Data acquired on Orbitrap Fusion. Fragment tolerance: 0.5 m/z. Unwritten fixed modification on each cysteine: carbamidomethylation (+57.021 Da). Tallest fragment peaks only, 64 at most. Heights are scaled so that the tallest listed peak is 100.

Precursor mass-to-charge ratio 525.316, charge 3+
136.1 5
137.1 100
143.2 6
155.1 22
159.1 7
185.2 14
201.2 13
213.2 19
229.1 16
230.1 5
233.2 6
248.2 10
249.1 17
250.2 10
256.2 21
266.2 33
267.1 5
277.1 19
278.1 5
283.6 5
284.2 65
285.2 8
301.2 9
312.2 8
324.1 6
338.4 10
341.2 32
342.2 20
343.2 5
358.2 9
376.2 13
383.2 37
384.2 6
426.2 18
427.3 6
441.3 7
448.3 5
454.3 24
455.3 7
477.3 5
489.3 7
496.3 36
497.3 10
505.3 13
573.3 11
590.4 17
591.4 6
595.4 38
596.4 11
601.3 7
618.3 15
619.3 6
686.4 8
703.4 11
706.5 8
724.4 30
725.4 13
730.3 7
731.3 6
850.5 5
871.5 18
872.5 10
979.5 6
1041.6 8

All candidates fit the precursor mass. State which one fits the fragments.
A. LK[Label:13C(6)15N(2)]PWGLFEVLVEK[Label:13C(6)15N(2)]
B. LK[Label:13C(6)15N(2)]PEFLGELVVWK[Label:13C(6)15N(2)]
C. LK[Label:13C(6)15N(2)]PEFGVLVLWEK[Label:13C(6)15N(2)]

It is A, LK[Label:13C(6)15N(2)]PWGLFEVLVEK[Label:13C(6)15N(2)].

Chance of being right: 0.99
Ion assignments: y(1)-H2O at 137.1 | y(2) at 284.2 | y(5) at 595.4 | y(3) at 383.2 | y(4) at 496.3 | y(2)-H2O at 266.2 | y(6) at 724.4 | y(1) at 155.1 | b(7)^2+ at 426.2 | y(7) at 871.5 | b(5) at 590.4 | a(4) at 505.3 | y(6) isotope at 725.4 | b(5)-NH3 at 573.3 | b(6) at 703.4 | y(4) isotope at 497.3 | y(7) isotope at 872.5 | b(6)-NH3 at 686.4 | y(9) at 1041.6 | y(6)-H2O at 706.5 | imm W at 159.1 | b(8) at 979.5 | b(5) isotope at 591.4 | b(2)-NH3 at 233.2 | y(3) isotope at 384.2 | b(7) at 850.5